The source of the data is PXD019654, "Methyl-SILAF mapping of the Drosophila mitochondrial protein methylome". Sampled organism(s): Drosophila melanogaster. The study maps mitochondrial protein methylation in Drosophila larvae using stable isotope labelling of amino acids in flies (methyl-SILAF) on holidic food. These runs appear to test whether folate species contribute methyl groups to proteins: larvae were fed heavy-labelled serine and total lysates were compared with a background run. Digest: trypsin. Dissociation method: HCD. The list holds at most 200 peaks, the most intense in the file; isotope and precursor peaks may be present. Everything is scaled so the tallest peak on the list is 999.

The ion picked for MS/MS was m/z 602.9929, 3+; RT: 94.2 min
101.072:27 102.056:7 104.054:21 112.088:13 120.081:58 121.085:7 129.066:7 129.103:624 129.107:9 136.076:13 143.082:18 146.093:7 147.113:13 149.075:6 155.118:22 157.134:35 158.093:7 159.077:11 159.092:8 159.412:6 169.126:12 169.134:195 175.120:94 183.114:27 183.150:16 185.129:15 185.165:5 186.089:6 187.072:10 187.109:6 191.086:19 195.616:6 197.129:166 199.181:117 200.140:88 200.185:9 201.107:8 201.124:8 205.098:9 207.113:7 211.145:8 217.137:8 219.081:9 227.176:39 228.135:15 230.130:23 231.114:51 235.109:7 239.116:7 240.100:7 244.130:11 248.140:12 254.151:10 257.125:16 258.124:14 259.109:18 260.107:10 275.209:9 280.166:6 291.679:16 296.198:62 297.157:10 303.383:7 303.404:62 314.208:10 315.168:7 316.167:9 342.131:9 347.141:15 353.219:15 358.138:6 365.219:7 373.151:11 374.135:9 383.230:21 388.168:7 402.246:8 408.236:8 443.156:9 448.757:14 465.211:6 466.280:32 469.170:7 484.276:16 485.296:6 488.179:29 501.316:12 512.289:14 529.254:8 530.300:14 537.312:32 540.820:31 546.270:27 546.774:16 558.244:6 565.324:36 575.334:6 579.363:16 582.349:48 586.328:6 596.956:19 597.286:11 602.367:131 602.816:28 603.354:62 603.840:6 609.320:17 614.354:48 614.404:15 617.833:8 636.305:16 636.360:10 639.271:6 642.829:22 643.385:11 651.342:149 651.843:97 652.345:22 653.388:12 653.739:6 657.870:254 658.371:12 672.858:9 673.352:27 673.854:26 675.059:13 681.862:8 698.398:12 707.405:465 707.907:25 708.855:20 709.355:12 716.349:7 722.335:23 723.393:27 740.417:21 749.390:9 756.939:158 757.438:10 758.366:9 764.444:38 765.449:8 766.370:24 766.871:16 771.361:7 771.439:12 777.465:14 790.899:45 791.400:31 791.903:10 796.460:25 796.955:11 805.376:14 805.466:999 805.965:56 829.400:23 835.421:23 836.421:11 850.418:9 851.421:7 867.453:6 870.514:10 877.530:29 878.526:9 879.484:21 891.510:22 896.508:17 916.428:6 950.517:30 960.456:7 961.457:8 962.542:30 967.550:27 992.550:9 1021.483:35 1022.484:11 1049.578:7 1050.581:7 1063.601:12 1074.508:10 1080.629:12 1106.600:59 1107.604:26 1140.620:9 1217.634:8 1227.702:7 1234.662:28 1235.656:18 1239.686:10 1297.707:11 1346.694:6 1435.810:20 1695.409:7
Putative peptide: IISMQQGGDLGQIYKR (90%)
Calculated monoisotopic mass: 1805.9458 Da | Precursor error: +6.1 ppm | Intensity explained: 14% | Protein's organism: Drosophila melanogaster | Observed mass: 1805.957 Da | Residues whose order the peaks leave open: G11-Q12, Y14-K15
Assignments: 175.120 is y1; 466.280 is y3; 579.363 is y4; 764.444 is y6; 877.530 is y7; 992.550 is y8; 1049.578 is y9; 1106.600 is y10; 1234.662 is y11; 617.833 is y11^2; 681.862 is y12^2; 790.899 is y14^2; 227.176 is b2; 314.208 is b3; 158.093 is y1-17; 1217.634 is y11-17; 609.320 is y11-17^2; 672.858 is y12-18^2; 673.352 is y12-17^2; 296.198 is b3-18; 199.181 is a2; 101.072 is imm. Q; 104.054 is imm. M; 112.088 is imm. R-17; 136.076 is imm. Y; 200.185 is a2 M+1; 673.854 is y12-17^2 M+1; 765.449 is y6 M+1; 791.400 is y14^2 M+1; 791.903 is y14^2 M+2; 878.526 is y7 M+1; 1050.581 is y9 M+1; 1107.604 is y10 M+1; 1235.656 is y11 M+1
Likely also present: AKPVVSFIAGVSAPPGRR [z=3] - 200.140 is b2; 485.296 is y4; 582.349 is y5; 653.388 is y6; 740.417 is y7; 896.508 is y9; 967.550 is y10; 1080.629 is y11; 1227.702 is y12